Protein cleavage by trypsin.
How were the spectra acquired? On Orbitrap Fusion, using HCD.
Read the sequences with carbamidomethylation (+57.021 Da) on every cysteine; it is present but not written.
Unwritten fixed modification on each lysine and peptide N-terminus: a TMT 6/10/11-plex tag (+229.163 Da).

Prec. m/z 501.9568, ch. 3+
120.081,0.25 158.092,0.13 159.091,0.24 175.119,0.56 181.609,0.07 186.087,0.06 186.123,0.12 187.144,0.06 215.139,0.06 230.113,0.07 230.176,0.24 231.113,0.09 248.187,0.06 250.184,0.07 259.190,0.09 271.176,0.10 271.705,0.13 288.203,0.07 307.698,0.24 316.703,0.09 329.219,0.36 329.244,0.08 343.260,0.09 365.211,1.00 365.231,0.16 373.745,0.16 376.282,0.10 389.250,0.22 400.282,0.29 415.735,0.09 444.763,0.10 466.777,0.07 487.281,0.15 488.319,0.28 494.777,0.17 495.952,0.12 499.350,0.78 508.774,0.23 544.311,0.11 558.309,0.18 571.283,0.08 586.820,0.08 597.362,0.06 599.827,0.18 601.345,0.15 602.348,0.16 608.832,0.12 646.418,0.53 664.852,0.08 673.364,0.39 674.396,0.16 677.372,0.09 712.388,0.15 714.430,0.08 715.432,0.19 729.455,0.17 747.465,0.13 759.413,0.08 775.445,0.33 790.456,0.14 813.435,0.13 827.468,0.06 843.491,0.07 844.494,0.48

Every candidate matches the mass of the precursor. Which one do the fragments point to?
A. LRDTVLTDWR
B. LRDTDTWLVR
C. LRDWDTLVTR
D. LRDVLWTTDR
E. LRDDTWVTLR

Option E, LRDDTWVTLR. b and y ions matched in the spectrum: 6 for A, 8 for B, 7 for C, 5 for D and 15 for E.

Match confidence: near certain
Ion assignments: 175.119 -> y1 | 288.203 -> y2 | 389.250 -> y3 | 488.319 -> y4 | 674.396 -> y5 | 775.445 -> y6 | 343.260 -> b1 | 499.350 -> b2 | 250.184 -> b2(2+) | 307.698 -> b3(2+) | 365.211 -> b4(2+) | 415.735 -> b5(2+) | 508.774 -> b6(2+) | 558.309 -> b7(2+) | 608.832 -> b8(2+) | 158.092 -> y1-NH3 | 271.176 -> y2-NH3 | 186.123 -> y3-H2O(2+) | 597.362 -> b3-NH3 | 712.388 -> b4-NH3 | 813.435 -> b5-NH3 | 599.827 -> b8-H2O(2+) | 495.952 -> precursor-H2O(3+) | 187.144 -> internal TL-CO | 215.139 -> internal TL | 159.091 -> Imm-W